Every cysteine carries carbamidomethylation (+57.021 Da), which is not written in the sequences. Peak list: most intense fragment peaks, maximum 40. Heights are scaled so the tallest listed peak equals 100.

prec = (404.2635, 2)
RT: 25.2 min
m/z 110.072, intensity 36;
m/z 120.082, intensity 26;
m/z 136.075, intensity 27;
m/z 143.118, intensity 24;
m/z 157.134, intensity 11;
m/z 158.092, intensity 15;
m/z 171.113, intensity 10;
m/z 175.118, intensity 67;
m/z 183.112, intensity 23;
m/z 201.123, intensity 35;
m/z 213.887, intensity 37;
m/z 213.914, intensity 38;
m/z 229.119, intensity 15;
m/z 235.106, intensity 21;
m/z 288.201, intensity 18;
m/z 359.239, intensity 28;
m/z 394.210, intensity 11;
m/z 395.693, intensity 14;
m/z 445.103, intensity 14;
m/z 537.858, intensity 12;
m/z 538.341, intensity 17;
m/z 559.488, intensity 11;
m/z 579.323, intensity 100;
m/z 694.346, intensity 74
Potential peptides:
1. GIVHLLR [0.95]
Modifications: none
Chemical formula: C37H66N12O8
Calculated monoisotopic mass: 806.5127 Da
Precursor error: -0.3 ppm
Share of listed intensity explained: 27%
Precursor neutral mass: 806.512 Da
Order not fixed by the main ion series: G1-I2, H4-L5
Ions assigned: y1 = 175.12, Imm-H = 110.07, a2 = 143.12, y2 = 288.20, y4 = 538.34, y1-NH3 = 158.09, b2 = 171.11

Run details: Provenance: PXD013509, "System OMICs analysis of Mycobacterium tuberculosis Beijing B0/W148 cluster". Organism: Mycobacterium tuberculosis. Conditions of this sample: material: cells; medium: Middlebrook 7H9 with OADC; extract: whole-cell lysate, in-gel trypsin digest. Proteins were digested with trypsin. MS used: Q Exactive.